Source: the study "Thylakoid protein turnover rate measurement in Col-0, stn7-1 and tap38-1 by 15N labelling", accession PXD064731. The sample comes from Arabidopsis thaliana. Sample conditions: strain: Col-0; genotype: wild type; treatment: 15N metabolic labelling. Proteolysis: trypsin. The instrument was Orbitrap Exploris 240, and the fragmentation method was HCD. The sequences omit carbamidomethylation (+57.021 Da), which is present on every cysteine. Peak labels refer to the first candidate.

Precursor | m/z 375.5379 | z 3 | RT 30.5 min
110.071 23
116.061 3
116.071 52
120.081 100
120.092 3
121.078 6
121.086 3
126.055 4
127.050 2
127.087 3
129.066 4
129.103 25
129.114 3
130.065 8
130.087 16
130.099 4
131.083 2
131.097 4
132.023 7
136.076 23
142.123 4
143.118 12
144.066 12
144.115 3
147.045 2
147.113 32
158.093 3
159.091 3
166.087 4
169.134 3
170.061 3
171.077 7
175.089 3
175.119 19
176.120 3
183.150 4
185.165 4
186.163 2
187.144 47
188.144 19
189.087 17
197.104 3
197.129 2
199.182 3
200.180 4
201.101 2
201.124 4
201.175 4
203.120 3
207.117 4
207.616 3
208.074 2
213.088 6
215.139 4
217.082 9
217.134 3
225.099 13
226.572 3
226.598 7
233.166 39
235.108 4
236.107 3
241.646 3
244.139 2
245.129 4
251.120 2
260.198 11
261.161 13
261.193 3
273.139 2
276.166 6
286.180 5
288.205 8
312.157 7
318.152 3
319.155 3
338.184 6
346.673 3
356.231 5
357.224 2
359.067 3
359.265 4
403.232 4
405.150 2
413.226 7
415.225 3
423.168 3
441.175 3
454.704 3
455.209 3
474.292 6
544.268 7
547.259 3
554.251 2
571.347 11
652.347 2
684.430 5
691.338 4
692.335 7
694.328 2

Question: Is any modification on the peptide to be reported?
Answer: No, nothing to report.

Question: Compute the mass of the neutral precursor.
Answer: 1123.592 Da, the result of (m/z minus 1.00728) times 3.

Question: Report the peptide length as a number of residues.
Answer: 10 residues.

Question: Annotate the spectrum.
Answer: [(147.113, "y1 +K"), (260.198, "y2 +L"), (359.265, "y3 +V"), (474.292, "y4 +D"), (571.347, "y5 +P"), (286.180, "y5 2+"), (684.430, "y6 +I"), (217.082, "b2 +DT"), (441.175, "b4 +SH"), (129.103, "y1-H2O"), (130.087, "y1-NH3"), (423.168, "b4-H2O"), (189.087, "a2"), (110.071, "Imm-H")]

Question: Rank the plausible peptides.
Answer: DTSHIPDVLK
Certainty: near certain

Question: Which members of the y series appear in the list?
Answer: y1, y2, y3, y4, y5 and y6.

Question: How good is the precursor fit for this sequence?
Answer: Computed m/z 375.5364, giving +4.0 ppm error.

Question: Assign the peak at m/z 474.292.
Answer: The ion at m/z 474.292 is y4, corresponding to the last 4 residues (DVLK), charge 1+.